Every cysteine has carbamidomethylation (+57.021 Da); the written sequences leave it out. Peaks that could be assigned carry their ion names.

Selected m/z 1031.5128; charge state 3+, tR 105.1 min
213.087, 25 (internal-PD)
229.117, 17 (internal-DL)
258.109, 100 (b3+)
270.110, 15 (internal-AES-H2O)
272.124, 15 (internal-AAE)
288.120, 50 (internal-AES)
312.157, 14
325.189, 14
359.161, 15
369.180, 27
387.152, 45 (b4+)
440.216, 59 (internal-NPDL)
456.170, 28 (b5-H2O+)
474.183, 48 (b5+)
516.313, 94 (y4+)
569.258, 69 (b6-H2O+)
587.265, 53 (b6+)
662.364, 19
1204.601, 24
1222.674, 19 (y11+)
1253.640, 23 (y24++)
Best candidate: DAAESLVDDGWADAVAAGRPVIANPDLVER
Chance of being right: 0.60
Measured neutral mass: 3091.517 Da

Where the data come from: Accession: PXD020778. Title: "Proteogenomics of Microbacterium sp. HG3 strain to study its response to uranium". Organism: Microbacterium sp. Recorded for this sample: strain: HG3. The digestion used trypsin. Instrument = Q Exactive HF.